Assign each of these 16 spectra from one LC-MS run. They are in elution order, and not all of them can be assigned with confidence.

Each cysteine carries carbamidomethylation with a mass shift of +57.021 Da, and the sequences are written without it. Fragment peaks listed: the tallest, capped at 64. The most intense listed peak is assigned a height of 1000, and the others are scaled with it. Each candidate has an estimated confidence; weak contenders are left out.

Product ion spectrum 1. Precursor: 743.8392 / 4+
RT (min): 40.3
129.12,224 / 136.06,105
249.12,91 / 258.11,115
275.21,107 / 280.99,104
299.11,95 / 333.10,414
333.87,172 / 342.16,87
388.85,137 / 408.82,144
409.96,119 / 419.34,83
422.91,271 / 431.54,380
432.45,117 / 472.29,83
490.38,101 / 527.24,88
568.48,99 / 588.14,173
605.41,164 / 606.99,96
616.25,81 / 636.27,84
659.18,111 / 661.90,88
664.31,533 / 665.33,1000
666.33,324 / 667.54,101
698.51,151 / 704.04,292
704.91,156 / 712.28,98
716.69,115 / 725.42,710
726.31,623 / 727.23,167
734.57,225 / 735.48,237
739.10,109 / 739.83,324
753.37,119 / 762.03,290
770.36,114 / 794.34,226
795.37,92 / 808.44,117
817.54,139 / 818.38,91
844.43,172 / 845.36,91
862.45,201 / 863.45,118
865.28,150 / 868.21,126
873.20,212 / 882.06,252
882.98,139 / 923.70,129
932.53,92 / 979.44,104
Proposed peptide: RPTTAHPTPCQSDPSETENAEPHQQR with an M+1 precursor (secure)
Ions assigned: 129.12 a1, 333.10 y5++ or b6++, 431.54 b8++, 490.38 y8++, 527.24 b5, 605.41 y10++, 664.31 b6, 665.33 y5, 666.33 y5 isotope, 725.42 b13++, 739.10 precursor-H2O++++, 762.03 y13++, 794.34 y6, 795.37 y6 isotope, 817.54 b15++, 844.43 b8-H2O, 862.45 b8, 863.45 b8 isotope, 865.28 y7, 882.06 b16++, 932.53 b17++, 979.44 y8

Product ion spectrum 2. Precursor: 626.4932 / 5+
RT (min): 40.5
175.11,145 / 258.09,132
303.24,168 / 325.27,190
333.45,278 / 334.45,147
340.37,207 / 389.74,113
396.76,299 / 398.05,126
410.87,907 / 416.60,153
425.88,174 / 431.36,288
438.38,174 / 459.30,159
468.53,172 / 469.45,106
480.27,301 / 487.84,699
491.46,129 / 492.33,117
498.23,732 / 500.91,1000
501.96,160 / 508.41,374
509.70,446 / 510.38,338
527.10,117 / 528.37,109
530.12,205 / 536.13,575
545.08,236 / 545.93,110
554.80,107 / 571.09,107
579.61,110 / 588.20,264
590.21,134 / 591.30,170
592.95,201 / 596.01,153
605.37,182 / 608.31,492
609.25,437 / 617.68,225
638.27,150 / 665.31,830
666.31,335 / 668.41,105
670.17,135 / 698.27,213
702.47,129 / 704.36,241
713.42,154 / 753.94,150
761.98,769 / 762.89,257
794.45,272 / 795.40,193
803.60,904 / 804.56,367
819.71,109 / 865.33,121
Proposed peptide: RRPTTAHPTPCQSDPSETENAEPHQQR with an M+1 precursor (secure)
Ions assigned: 175.11 y1, 303.24 y2, 410.87 b7++, 431.36 y3, 459.30 b8++, 508.41 y13+++, 509.70 b9++, 536.13 b14+++, 665.31 y5, 666.31 y5 isotope, 702.47 b12++, 761.98 y13++, 794.45 y6, 803.60 b14++, 819.71 y14++, 865.33 y7

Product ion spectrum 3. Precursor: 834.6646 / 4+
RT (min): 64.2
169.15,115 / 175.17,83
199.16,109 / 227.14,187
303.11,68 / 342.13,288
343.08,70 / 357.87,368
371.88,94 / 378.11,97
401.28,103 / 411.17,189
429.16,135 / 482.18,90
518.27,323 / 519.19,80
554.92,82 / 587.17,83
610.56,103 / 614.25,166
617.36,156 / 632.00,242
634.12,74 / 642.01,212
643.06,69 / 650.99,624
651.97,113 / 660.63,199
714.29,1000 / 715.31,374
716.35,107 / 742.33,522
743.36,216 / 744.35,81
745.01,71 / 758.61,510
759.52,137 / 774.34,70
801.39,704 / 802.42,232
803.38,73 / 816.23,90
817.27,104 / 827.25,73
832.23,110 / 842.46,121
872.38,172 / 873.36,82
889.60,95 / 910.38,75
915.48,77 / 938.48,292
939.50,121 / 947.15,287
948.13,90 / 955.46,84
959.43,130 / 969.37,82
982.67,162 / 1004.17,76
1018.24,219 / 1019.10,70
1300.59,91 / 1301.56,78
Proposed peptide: LRQSEQPVKPVGPVM[+15.9949]DDAAPEDSASPVSQQR with an M+1 precursor (secure)
Ions assigned: 175.17 y1, 303.11 y2, 357.87 y6++, 371.88 b6++, 401.28 y7++, 518.27 y4, 519.19 y4 isotope, 614.25 b5, 617.36 y5, 632.00 b11++ or b17+++, 650.99 y12++, 660.63 b12++, 714.29 y6, 715.31 y6 isotope, 742.33 b6, 743.36 b6 isotope, 758.61 b14++, 801.39 y7, 802.42 y7 isotope, 832.23 b15++, 872.38 y8, 873.36 y8 isotope, 889.60 b16++, 910.38 y17++, 938.48 b8, 939.50 b8 isotope, 947.15 b17++, 959.43 y9, 982.67 b18++, 1018.24 b19++, 1300.59 y12, 1301.56 y12 isotope

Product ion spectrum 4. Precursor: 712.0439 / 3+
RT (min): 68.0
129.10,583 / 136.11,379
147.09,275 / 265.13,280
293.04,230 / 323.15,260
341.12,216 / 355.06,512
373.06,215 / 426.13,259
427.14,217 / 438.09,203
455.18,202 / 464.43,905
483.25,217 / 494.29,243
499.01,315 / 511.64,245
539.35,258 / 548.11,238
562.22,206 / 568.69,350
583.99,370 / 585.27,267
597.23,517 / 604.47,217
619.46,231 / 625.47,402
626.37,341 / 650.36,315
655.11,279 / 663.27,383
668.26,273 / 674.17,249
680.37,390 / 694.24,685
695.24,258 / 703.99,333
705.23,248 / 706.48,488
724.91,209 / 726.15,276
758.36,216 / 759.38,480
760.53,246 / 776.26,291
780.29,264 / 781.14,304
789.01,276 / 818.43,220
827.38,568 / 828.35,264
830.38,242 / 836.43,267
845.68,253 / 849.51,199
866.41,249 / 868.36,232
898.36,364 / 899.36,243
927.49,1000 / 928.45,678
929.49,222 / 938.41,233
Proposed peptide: EENAIQKAPGPAPASSPEVLK with an M+1 precursor (secure)
Ions assigned: 129.10 y1-H2O, 147.09 y1, 373.06 b3, 426.13 b4-H2O, 464.43 y9++, 539.35 y11-H2O++ or b5-H2O, 568.69 b11++, 585.27 y5, 625.47 y13++, 668.26 b6-NH3, 724.91 y15++, 759.38 y7, 760.53 y7 isotope, 789.01 y16++, 830.38 y8, 845.68 y17++, 866.41 b8-H2O, 927.49 y9, 928.45 y9 isotope, 938.41 y19++

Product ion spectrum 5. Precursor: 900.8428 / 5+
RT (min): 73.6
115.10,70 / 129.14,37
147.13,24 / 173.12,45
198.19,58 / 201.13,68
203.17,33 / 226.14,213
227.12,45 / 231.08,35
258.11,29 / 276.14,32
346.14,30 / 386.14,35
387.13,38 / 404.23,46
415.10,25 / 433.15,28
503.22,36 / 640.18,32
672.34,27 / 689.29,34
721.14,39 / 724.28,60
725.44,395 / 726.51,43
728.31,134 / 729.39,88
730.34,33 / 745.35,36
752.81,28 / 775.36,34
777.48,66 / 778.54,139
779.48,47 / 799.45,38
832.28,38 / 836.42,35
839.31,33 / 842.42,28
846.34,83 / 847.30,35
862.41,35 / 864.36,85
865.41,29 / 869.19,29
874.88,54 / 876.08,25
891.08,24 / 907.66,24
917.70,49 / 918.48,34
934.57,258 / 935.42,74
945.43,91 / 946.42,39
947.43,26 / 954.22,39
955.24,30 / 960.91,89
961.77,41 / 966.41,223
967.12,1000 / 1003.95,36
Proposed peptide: AETTEKDAVTEDSPQPPLPSVRDEPVRPDQETQQPQVQEK with an M+1 precursor (probable)
Ions assigned: 147.13 y1, 173.12 a2, 201.13 b2, 258.11 y2-H2O, 276.14 y2, 387.13 y3-NH3, 404.23 y3, 503.22 y4, 689.29 b13++, 728.31 y6, 775.36 b7, 846.34 b8, 847.30 b8 isotope, 864.36 y22+++, 934.57 y24+++, 945.43 b9, 946.42 b9 isotope, 966.41 y8-H2O or y25+++

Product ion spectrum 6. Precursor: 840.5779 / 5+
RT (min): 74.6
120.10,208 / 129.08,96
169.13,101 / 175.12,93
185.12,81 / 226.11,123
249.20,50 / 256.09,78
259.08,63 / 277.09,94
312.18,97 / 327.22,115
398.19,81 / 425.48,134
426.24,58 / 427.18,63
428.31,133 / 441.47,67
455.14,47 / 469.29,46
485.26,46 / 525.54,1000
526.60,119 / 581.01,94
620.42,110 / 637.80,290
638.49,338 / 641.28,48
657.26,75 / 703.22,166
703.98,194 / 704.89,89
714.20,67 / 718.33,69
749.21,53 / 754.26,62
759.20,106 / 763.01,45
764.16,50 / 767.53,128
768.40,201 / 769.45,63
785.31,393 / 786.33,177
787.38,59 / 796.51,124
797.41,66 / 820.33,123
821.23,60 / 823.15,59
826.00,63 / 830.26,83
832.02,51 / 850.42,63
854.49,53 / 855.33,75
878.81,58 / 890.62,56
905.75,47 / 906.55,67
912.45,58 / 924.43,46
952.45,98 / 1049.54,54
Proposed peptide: GSGEKPASAPVDDTESLHS[+79.9663]QGEEEFEMPQPPHGHVLHR (uncertain) or GSGEKPASAPVDDTES[+79.9663]LHSQGEEEFEMPQPPHGHVLHR (outside chance) or GSGEKPASAPVDDT[+79.9663]ESLHSQGEEEFEMPQPPHGHVLHR (outside chance)
Ions assigned for the first candidate: 120.10 Imm-F, 175.12 y1, 312.18 y2, 425.48 y3, 428.31 y7++, 525.54 y9++, 637.80 y11++, 714.20 b8, 718.33 y6, 785.31 b9, 786.33 b9 isotope, 855.33 y7, 924.43 b19-H3PO4++, 952.45 y8, 1049.54 y9

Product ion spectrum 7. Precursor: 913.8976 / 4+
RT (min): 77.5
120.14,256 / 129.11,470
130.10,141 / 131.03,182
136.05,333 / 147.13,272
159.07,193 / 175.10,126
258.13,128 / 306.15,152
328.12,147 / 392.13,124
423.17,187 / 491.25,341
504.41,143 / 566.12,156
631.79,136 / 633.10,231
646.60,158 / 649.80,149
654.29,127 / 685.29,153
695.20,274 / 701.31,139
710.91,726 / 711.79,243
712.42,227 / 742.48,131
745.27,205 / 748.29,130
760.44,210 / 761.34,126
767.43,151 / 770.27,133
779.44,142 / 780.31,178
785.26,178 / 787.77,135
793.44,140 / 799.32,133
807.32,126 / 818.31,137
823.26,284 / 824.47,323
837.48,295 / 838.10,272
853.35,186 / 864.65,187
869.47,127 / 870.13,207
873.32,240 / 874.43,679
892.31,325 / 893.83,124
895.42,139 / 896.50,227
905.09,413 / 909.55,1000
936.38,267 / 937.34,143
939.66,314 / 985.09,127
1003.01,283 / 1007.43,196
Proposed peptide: SAFSCFHHSTEEVKGSDCASEYQALKECMQK with an M+1 precursor (secure)
Ions assigned: 120.14 Imm-F, 129.11 y1-H2O, 131.03 a2, 136.05 Imm-Y, 147.13 y1, 159.07 b2, 306.15 b3, 504.41 y8++, 566.12 y4, 695.20 y5, 710.91 b12++, 760.44 b13++, 793.44 y13++, 823.26 y6, 824.47 b14++, 873.32 y14++, 896.50 b16++, 936.38 y7, 937.34 y7 isotope, 1003.01 y17++, 1007.43 y8

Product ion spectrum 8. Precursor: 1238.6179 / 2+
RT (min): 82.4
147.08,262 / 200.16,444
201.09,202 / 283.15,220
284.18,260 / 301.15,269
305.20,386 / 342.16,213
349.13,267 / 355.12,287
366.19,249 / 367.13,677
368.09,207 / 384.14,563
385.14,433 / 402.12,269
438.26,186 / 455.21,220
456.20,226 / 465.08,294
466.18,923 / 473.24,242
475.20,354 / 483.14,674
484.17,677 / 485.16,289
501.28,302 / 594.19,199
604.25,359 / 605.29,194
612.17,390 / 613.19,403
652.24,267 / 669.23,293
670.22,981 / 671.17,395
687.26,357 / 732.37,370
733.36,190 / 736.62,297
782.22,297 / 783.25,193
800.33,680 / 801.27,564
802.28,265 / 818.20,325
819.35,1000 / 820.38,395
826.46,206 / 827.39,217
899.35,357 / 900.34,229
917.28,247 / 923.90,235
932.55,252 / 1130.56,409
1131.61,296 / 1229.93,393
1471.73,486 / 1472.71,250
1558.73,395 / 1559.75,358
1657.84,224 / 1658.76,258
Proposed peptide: QATTVEGMVSPEDPTLSKEGLSAK with an M+1 precursor (secure)
Ions assigned: 147.08 y1, 200.16 b2 or y2-H2O, 283.15 b3-H2O, 284.18 b3-NH3, 301.15 b3, 305.20 y3, 384.14 b4-H2O, 402.12 b4, 473.24 a5, 475.20 y5, 483.14 b5-H2O, 484.17 b5-NH3, 485.16 b5-NH3 isotope, 501.28 b5, 604.25 y6, 612.17 b6-H2O, 613.19 b6-NH3, 669.23 b7-H2O, 670.22 b7-NH3, 671.17 b7-NH3 isotope, 687.26 b7, 732.37 y7, 733.36 y7 isotope, 736.62 y14++, 800.33 b8-H2O, 818.20 b8, 819.35 y8, 820.38 y8 isotope, 899.35 b9-H2O, 917.28 b9, 923.90 y18++, 932.55 y9, 1130.56 y11, 1131.61 y11 isotope, 1471.73 y14, 1472.71 y14 isotope, 1558.73 y15, 1559.75 y15 isotope, 1657.84 y16, 1658.76 y16 isotope

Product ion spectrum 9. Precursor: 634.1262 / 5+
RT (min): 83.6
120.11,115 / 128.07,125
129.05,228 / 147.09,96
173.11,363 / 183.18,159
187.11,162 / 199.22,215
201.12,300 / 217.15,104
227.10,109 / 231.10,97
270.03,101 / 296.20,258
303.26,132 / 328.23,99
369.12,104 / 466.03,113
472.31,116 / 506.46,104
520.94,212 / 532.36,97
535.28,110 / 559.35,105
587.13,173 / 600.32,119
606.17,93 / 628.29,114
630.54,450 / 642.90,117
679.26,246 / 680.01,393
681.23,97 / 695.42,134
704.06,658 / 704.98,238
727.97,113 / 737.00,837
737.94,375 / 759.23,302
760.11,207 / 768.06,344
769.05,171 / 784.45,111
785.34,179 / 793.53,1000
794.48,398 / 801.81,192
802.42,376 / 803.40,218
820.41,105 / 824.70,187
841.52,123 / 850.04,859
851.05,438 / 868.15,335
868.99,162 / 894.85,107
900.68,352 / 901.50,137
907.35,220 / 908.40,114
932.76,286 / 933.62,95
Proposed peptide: MKLVSPETEASEESLQFSLEKPTTAERK with an M+1 precursor (secure)
Ions assigned: 120.11 Imm-F, 129.05 y1-H2O, 147.09 y1, 187.11 b3++, 303.26 y2, 472.31 b4, 559.35 b5, 704.06 y12++, 768.06 y13++, 784.45 y7-H2O, 785.34 b7, 802.42 y7, 803.40 y7 isotope, 824.70 y14++, 868.15 y15++, 932.76 y16++

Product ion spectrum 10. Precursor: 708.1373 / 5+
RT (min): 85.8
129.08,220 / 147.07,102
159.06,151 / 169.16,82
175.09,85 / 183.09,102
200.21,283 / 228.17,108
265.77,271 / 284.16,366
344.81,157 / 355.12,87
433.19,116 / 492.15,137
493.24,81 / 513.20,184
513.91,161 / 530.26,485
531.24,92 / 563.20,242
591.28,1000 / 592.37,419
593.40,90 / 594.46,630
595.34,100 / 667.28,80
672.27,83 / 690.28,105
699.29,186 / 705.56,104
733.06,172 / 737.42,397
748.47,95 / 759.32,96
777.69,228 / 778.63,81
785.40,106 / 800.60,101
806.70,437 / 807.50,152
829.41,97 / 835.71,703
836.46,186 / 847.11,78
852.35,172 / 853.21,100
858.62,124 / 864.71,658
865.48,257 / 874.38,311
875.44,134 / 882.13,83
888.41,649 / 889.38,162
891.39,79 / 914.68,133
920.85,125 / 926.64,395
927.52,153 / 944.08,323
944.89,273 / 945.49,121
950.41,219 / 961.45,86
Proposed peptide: KYEAVPADASSSSEVKGEMWCVVHGTSLPGNSR with an M+1 precursor (secure)
Ions assigned: 159.06 Imm-W, 175.09 y1, 265.77 y5++, 344.81 b6++, 433.19 y4, 492.15 b4, 513.20 y5-NH3 or y10++, 530.26 y5, 531.24 y5 isotope, 591.28 b5, 592.37 b5 isotope, 705.56 y19+++, 759.32 b7, 785.40 y14++, 806.70 y22+++, 835.71 y23+++, 864.71 y24+++, 874.38 b8, 875.44 b8 isotope, 888.41 y9, 889.38 y9 isotope, 926.64 y26+++, 944.08 y17++, 945.49 b9

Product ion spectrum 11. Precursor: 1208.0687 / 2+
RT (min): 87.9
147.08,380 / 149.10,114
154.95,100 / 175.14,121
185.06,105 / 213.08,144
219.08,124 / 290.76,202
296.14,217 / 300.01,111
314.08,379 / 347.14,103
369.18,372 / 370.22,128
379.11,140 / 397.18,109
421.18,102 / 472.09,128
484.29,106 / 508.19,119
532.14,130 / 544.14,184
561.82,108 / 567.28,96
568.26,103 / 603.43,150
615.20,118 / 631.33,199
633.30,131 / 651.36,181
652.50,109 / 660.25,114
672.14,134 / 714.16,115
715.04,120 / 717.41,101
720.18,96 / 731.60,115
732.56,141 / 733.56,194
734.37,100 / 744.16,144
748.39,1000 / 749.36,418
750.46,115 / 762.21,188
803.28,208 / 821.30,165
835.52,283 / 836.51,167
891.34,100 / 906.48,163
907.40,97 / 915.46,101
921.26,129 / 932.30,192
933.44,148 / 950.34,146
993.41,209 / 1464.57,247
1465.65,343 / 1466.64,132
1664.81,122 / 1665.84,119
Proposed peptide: TSPDTTFAEPTCLSASPPNAPPR with an M+1 precursor (secure)
Ions assigned: 175.14 y1, 369.18 y3, 370.22 y3 isotope, 484.29 b5-H2O, 633.30 y6-H2O, 651.36 y6, 748.39 y7, 749.36 y7 isotope, 803.28 b8-H2O, 821.30 b8, 835.52 y8, 836.51 y8 isotope, 906.48 y9, 907.40 y9 isotope, 932.30 b9-H2O, 950.34 b9, 993.41 y10, 1464.57 y14, 1664.81 y16, 1665.84 y16 isotope

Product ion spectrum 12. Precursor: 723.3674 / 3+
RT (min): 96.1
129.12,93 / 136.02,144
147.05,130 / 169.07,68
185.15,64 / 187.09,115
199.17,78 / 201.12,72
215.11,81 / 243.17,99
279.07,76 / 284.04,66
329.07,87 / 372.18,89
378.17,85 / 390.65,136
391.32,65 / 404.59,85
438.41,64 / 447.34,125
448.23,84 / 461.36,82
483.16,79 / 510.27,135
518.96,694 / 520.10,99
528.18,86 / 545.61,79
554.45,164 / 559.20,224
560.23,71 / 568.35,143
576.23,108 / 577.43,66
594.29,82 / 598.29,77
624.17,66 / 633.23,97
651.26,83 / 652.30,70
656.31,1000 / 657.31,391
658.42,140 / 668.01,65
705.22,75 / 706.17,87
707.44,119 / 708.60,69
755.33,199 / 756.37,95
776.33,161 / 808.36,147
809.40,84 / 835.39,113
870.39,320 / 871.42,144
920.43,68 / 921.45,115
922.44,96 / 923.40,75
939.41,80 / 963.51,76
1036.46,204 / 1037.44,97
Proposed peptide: GPN[+0.9840]GRDPLLDVYDVPPSVEK (probable)
Ions assigned: 129.12 y1-H2O, 136.02 Imm-Y, 147.05 y1, 378.17 y7++, 404.59 b8++, 461.36 b9++, 483.16 b5, 518.96 b10++, 559.20 y5, 560.23 y5 isotope, 568.35 b11++, 598.29 b6, 624.17 y11++, 656.31 y6, 657.31 y6 isotope, 707.44 b13++, 755.33 y7, 756.37 y7 isotope, 808.36 b8, 809.40 b8 isotope, 870.39 y8, 871.42 y8 isotope, 921.45 b9 or y16++, 1036.46 b10, 1037.44 b10 isotope

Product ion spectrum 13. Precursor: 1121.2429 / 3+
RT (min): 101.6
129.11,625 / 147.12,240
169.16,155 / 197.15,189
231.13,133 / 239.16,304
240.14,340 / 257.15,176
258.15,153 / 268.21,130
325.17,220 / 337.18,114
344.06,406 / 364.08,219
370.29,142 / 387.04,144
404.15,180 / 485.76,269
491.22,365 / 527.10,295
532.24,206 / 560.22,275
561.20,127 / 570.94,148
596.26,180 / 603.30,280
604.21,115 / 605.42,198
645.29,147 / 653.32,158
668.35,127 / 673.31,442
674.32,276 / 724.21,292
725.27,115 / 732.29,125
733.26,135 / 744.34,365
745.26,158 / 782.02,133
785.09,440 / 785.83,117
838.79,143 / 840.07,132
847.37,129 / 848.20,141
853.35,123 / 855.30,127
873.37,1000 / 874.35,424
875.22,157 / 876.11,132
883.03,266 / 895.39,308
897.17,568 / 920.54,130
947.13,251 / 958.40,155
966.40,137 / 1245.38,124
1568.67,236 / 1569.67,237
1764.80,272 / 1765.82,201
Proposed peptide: KN[+0.9840]GSTAIAEPVASLQKPVPVFGCIYEAQQEK with an M+1 precursor (probable)
Ions assigned: 129.11 y1-H2O, 147.12 y1, 337.18 b7++, 404.15 y3, 485.76 b10++, 532.24 y4, 560.22 b6, 561.20 b6 isotope, 570.94 b12++, 603.30 y5, 604.21 y5 isotope, 645.29 a7, 673.31 b7, 732.29 y6, 744.34 b8, 745.26 b8 isotope, 785.09 b23+++ or y13++, 847.37 b17++, 855.30 b9-H2O, 873.37 b9, 874.35 b9 isotope, 883.03 y15++, 895.39 y7, 897.17 b18++, 947.13 y16++, 958.40 y26+++, 1568.67 y13, 1569.67 y13 isotope, 1764.80 y15, 1765.82 y15 isotope

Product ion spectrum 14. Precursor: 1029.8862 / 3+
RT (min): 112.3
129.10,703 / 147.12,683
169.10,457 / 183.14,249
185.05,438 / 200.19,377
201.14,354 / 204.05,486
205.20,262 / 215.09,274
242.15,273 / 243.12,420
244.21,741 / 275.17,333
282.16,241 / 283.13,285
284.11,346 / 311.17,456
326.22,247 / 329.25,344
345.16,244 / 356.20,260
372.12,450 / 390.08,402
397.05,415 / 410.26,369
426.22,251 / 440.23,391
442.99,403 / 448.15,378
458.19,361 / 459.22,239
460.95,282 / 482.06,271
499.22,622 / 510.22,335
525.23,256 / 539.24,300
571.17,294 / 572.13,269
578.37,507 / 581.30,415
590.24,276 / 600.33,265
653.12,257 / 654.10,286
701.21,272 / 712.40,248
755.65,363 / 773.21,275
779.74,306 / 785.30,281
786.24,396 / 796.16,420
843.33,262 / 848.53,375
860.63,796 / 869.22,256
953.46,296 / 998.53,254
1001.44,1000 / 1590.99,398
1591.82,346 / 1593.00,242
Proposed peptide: EMEAQ[+0.9840]QAALDPALKPAPLSQPDLTILTPK (uncertain) or EMEAQQAALDPALKPAPLSQPDLTILTPK with an M+1 precursor (uncertain)
Ions assigned for the first candidate: 129.10 y1-H2O, 147.12 y1, 243.12 b2-H2O, 244.21 y2, 345.16 y3, 372.12 b3-H2O, 390.08 b3, 458.19 y4, 590.24 b5, 701.21 b6-NH3, 796.16 y15++, 843.33 b8-NH3, 1590.99 y15, 1591.82 y15 isotope

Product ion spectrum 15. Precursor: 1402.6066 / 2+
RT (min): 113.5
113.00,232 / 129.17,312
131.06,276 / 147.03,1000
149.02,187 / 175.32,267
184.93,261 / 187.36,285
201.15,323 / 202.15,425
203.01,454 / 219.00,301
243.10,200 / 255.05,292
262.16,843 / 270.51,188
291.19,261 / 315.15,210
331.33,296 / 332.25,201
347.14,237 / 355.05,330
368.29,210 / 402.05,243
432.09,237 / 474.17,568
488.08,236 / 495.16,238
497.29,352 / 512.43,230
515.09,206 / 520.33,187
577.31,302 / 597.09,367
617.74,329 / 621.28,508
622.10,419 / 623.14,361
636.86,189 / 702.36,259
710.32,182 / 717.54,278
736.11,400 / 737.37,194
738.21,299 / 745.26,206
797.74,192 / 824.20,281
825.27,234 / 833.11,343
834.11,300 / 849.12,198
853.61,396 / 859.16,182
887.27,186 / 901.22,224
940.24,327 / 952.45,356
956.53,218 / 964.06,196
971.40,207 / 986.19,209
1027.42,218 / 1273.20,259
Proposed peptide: TVNSETPCETENEFLSLDDFPDSR with an M+2 precursor (probable)
Ions assigned: 201.15 b2, 262.16 y2, 315.15 b3, 402.05 b4, 474.17 y4, 621.28 y5, 736.11 y6

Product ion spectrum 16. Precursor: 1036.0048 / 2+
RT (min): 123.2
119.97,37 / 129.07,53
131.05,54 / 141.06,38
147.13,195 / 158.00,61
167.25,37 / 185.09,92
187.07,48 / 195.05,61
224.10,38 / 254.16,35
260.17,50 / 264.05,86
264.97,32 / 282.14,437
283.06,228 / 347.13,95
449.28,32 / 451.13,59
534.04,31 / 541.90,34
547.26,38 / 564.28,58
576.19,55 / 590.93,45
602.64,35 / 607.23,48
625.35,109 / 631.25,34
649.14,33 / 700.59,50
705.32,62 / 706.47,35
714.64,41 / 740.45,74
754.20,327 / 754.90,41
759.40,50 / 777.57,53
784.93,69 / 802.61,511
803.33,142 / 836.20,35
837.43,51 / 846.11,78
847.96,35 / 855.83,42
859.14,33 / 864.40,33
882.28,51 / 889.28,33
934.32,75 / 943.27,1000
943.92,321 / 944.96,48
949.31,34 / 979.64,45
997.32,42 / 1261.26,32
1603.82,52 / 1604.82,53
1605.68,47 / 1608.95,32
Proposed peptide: NAPPSPPPWEGSLDMFSIK with an M+1 precursor (secure)
Ions assigned: 119.97 Imm-F, 129.07 y1-H2O, 147.13 y1, 158.00 a2, 260.17 y2, 347.13 y3, 449.28 b5-H2O, 547.26 b6-NH3, 564.28 b6, 625.35 y5, 705.32 y12++, 754.20 y13++, 802.61 y14++, 846.11 y15++, 943.27 y17++, 979.64 y9-H2O, 1603.82 y14, 1604.82 y14 isotope

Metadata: Sample source (organism): Mus musculus. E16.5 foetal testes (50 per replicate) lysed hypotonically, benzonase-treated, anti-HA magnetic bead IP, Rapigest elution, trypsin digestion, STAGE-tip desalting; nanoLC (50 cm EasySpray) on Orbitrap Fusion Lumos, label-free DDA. Sample details: material: foetal testis; time: embryonic day 16.5; genotype: Spocd1 HA-tagged (Spocd1HA/+); treatment: benzonase; extract: anti-HA immunoprecipitation. The protein sample was treated with trypsin for digestion. The spectra come from Orbitrap Fusion Lumos, and fragmentation was by HCD. Fragments were measured at unit resolution, so match them within 0.5 m/z.